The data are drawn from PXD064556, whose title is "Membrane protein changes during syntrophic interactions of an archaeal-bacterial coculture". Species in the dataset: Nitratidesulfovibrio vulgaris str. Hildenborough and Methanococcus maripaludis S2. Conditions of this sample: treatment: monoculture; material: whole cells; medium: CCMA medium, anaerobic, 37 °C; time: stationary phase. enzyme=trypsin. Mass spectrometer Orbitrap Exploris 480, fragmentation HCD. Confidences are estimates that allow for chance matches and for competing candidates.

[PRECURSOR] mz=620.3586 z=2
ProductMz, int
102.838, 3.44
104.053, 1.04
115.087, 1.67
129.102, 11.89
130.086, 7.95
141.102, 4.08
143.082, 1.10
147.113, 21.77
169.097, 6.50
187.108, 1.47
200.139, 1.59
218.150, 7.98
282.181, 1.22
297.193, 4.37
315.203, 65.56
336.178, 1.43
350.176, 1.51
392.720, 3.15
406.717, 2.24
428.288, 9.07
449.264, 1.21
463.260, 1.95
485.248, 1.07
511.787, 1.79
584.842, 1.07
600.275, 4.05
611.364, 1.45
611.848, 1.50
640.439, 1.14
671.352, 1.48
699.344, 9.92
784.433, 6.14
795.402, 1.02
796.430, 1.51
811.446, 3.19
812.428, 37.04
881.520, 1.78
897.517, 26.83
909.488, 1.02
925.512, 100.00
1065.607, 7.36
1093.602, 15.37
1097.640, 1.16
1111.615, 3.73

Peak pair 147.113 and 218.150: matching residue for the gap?
It works out to 71.037, which fits alanine (A) (residue mass 71.037).

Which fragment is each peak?
a2+ = 115.09; y1-H2O+ = 129.10; y1-NH3+ = 130.09; internal PA-CO = 141.10; b2+ = 143.08; y1+ = 147.11; internal PA = 169.10; y2-H2O+ = 200.14; y2+ = 218.15; internal LPA = 282.18; y3-H2O+ = 297.19; y3+ = 315.20; b7++ = 350.18; b8++ = 406.72; y4+ = 428.29; b9++ = 463.26; b5+ = 485.25; b10++ = 511.79; y11++ = 584.84; b6+ = 600.28; p-NH3++ = 611.85; y6+ = 640.44; a7+ = 671.35; b7+ = 699.34; a8+ = 784.43; b8-NH3+ = 795.40; b8+ = 812.43; a9+ = 897.52; b9+ = 925.51; a11+ = 1065.61; b11+ = 1093.60; y10+ = 1097.64

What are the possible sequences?
AAGERDVILPAK
Posterior probability: 99%

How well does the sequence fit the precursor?
We calculate m/z 620.3564, so the error is +3.5 ppm.

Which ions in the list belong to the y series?
y1, y2, y3, y4, y6, y10 and y11.